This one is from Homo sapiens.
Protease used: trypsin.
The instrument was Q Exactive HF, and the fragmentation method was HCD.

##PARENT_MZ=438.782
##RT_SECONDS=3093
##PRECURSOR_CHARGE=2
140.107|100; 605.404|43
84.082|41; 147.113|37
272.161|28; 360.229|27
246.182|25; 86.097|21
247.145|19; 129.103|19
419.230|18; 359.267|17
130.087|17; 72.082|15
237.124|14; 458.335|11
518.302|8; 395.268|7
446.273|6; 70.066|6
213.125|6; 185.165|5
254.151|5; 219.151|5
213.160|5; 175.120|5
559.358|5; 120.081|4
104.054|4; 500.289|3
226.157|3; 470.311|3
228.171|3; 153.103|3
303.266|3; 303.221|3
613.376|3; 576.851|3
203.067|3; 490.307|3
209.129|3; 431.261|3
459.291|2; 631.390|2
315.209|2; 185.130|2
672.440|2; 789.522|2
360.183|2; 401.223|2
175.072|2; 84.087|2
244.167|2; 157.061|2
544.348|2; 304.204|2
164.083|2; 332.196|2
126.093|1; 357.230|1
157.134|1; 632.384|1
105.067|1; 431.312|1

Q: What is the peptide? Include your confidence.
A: SK(prop)FVLVK, strong, 90%

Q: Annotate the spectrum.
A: immonium V (72.08), immonium K-NH3 (84.08), immonium L/I (86.10), immonium F (120.08), y1-H2O (129.10), y1-NH3 (130.09), y1 (147.11), int(VL-CO) (185.17), int(VL) (213.16), int(FV-CO) (219.15), y2-H2O (228.17), a2 (244.17), y2 (246.18), int(FV) (247.15), b2-H2O (254.15), b2 (272.16), int(K(prop)F-CO) (304.20), int(K(prop)F) (332.20), y3 (359.27), int(FVL) (360.23), y6++ (395.27), b3-H2O (401.22), b3 (419.23), y4 (458.34), a4 (490.31), b4-H2O (500.29), b4 (518.30), int(K(prop)FVL) (544.35), y5 (605.40), b5-H2O (613.38), b5 (631.39), y6 (789.52)

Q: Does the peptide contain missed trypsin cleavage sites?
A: None present.

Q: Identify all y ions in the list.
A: y1, y2, y3, y4, y5 and y6.

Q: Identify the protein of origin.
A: Endoplasmic reticulum resident protein 29 (ERP29, P30040), residues 53 to 59.

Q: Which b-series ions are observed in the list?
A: b2, b3, b4 and b5.